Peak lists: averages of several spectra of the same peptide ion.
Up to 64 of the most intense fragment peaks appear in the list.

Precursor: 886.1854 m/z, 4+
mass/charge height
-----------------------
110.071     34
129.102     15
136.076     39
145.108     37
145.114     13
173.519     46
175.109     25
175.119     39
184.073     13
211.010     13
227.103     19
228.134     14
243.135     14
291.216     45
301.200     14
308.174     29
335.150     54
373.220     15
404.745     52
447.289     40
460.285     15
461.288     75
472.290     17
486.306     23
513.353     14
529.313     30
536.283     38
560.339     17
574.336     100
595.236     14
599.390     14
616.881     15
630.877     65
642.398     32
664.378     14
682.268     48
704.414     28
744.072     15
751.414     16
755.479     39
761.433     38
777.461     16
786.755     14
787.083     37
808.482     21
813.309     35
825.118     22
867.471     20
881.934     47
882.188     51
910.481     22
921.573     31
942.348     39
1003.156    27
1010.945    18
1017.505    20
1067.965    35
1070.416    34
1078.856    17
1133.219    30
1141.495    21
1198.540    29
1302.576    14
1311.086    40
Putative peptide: (itraq4)-YIDK(itraq4)LPELFNFC(cam)K(itraq4)EEIQEMSMEC(cam)R - confident, 99%
Mods: an iTRAQ 4-plex tag on the N-terminus, an iTRAQ 4-plex tag on K4, carbamidomethylation on C12, an iTRAQ 4-plex tag on K13 and carbamidomethylation on C23 | Elemental formula: C147[13C]9H245N36[15N]3O46S4 | Matched intensity: 63% | Backbone bonds with an ion: 17 of 23 | Stretches of unproven order: I2-D3, P6-E7, F11-E14, M21-E22
Ions assigned: 574.336: b(7)^2 | 461.288: b(5)^2 | 630.877: b(8)^2 | 335.150: y(2) | 404.745: b(4)^2 | 882.188: prec-17^4 iso1 | 682.268: y(5) | 881.934: prec-17^4 | 1311.086: y(19)^2 | 175.119: y(1) | 942.348: y(7) | 136.076: Y immonium | 761.433: b(10)^2 | 536.283: b(3) | 145.108: whole tag | 787.083: b(15)^3 | 1067.965: y(15)^2 | 813.309: y(6) | 1070.416: y(8) | 921.573: b(5) | 308.174: b(1) | 704.414: b(9)^2 | 910.481: b(18)^3 | 1141.495: y(16)^2 | 808.482: b(4) | 867.471: b(17)^3 | 227.103: internal-PE | 1010.945: y(14)^2 | 1078.856: y(23)^3 | 744.072: b(14)^3 | 243.135: internal-EL | 1302.576: y(19)-17^2 | 595.236: y(4)

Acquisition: The sample analysed here came from Plasmodium falciparum. These are HCD spectra.